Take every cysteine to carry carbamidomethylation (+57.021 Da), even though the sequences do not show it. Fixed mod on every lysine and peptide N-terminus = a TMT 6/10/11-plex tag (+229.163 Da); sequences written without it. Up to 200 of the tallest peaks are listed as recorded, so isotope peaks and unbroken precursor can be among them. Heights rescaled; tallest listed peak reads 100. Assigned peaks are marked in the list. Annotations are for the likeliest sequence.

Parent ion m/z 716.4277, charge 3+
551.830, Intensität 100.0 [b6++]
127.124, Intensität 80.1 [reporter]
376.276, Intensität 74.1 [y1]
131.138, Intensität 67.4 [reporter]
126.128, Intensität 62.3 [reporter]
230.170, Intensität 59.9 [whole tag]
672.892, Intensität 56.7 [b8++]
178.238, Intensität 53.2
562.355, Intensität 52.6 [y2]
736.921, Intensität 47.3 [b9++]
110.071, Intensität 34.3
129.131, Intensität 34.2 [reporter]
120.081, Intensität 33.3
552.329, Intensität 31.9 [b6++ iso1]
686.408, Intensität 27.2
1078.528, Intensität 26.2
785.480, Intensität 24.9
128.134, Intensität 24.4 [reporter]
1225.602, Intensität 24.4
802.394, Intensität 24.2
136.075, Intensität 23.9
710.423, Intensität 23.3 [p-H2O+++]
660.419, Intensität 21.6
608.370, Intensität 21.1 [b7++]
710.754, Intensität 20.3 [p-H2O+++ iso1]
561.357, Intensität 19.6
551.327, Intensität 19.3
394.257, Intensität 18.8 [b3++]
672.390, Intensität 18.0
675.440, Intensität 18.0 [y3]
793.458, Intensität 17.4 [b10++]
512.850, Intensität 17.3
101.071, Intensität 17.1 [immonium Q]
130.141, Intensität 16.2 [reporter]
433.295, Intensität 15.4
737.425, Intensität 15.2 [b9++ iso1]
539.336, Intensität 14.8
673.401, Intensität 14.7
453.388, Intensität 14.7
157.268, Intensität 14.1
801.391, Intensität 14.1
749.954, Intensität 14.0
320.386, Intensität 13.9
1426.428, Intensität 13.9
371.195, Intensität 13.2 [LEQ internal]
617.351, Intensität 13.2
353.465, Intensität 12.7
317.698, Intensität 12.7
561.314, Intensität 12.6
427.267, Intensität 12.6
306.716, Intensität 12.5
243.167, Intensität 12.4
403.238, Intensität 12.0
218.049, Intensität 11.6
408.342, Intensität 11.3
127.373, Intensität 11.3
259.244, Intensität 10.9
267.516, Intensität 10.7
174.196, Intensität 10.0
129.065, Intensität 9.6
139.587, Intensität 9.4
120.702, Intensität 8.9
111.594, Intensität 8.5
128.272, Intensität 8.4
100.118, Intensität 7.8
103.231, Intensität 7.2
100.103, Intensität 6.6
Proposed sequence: KEAISDLEQLWK [0.99]
Share of listed intensity explained: 54%
Cleavages seen: 7 of 11
Protein's organism: Felis catus

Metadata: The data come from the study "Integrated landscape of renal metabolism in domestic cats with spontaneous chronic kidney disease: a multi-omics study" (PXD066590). Species of origin: Felis catus. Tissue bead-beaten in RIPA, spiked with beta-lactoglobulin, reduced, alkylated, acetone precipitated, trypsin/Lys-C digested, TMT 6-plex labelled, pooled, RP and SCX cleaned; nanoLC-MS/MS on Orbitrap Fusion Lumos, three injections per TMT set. Recorded for this sample: material: kidney medulla. Proteolysis was carried out with trypsin. Acquisition was done on Orbitrap Fusion Lumos.